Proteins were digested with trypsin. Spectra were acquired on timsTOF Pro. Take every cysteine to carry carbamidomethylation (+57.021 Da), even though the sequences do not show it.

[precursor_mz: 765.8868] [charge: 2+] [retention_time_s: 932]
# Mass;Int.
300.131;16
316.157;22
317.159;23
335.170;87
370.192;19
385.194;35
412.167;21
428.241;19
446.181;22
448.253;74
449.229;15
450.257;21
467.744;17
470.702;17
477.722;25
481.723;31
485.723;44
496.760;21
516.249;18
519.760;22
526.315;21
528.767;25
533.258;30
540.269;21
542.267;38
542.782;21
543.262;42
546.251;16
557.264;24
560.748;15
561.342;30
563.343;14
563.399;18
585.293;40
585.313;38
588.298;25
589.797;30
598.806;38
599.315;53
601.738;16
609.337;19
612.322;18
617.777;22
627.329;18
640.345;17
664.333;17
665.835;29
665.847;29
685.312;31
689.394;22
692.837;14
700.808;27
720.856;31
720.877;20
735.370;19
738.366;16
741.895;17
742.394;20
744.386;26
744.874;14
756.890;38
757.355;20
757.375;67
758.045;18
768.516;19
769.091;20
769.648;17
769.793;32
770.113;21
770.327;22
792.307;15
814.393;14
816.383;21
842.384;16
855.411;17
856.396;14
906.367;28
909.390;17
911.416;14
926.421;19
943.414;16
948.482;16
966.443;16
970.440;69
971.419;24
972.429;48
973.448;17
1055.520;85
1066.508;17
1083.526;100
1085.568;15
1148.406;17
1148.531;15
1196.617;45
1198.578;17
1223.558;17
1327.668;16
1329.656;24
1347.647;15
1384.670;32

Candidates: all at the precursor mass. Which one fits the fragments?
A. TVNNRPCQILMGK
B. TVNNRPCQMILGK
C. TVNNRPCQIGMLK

A - TVNNRPCQILMGK. Matched b and y ions stand at 17 for A, 11 for B and 12 for C.

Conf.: 0.99
Assigned peaks: b9 = 1083.53, y3 = 335.17, y4 = 448.25, b8 = 970.44, precursor-NH3 2+ = 757.38, b10 = 1196.62, b8 2+ = 485.72, b9 2+ = 542.27, precursor-H2O 2+ = 756.89, b5 = 585.31, b10 2+ = 598.81, int(NNR) = 385.19, b12 = 1384.67, b9-H2O 2+ = 533.26, y5 = 561.34, b10-H2O 2+ = 589.80, y11 2+ = 665.84, y3-H2O = 317.16, y6 = 689.39, b11 2+ = 664.33, b9-NH3 = 1066.51, b7 = 842.38, b11 = 1327.67, y9-NH3 = 1085.57, a7 = 814.39, b12 2+ = 692.84